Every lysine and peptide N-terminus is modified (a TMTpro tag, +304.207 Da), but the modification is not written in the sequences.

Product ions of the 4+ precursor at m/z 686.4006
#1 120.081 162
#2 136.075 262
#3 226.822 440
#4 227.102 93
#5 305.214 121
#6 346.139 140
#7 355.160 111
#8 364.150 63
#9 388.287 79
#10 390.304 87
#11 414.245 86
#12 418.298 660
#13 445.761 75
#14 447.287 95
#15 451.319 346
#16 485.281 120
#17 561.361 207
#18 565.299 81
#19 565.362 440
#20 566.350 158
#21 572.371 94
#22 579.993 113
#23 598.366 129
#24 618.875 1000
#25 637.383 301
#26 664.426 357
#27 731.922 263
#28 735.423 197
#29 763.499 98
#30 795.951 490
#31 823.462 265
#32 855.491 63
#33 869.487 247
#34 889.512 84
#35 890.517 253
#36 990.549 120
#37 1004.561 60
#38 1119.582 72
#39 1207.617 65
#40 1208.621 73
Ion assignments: 618.875 = b6²⁺ | 795.951 = b9²⁺ | 565.362 = y2 | 664.426 = y3 | 451.319 = y1 | 731.922 = b8²⁺ | 869.487 = b10²⁺ | 561.361 = b5²⁺ | 120.081 = imm(F) | 305.214 = tag ion | 990.549 = b12²⁺ | 355.160 = PEQ internal | 763.499 = y4 | 447.287 = b2 | 227.102 = PE internal
Peptide candidates: {"AAIEKDPEQFIEVVNK": "99%"}
Theoretical neutral mass: 2741.5785 Da
Precursor mass error: -1.9 ppm
Explained intensity: 51%
Organism: Bdellovibrio bacteriovorus
Specificity: one end was not made by the enzyme

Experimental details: The protease here was trypsin. The instrument in this experiment was Orbitrap Fusion Lumos.